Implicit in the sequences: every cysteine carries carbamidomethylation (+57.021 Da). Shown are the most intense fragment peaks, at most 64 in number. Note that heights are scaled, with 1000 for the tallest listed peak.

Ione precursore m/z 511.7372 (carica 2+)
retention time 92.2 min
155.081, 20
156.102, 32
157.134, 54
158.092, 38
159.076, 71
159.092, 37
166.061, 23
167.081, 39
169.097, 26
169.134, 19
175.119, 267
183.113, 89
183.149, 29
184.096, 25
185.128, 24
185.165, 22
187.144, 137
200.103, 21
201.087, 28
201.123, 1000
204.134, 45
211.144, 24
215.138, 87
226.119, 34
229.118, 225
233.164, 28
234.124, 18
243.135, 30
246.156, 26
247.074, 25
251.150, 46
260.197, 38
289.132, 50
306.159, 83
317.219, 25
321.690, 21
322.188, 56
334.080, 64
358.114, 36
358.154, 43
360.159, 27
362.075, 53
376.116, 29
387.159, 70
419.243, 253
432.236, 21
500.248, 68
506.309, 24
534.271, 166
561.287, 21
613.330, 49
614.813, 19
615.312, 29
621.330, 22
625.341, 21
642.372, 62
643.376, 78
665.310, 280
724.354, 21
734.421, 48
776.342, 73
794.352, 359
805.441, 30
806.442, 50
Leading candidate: DLEMDLMR (high)
Modified residues: none | Theoretical neutral mass: 1021.4573 Da | Precursor error: +2.5 ppm | Bonds covered: 6 of 7 | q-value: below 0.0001 | Protein's organism: Ruegeria pomeroyi | Measured neutral mass: 1021.460 Da | Order taken from the database: D1-L2
Labelled peaks:
  201.123 a2
  794.352 y6
  665.310 y5
  175.119 y1
  419.243 y3
  229.118 b2
  534.271 y4
  215.138 internal LE-CO
  306.159 y2
  776.342 y6-H2O
  289.132 y2-NH3
  158.092 y1-NH3
  243.135 internal LE
  376.116 internal EMD
  360.159 internal MDL
  247.074 internal MD

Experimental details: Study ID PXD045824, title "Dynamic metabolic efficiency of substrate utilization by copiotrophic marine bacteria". Species listed for the study: Alteromonas macleodii and Ruegeria pomeroyi DSS-3. Experimental condition: strain: DSS-3; material: cells; medium: glucose + acetate. The enzyme used for digestion was trypsin. Data acquired on Orbitrap Fusion.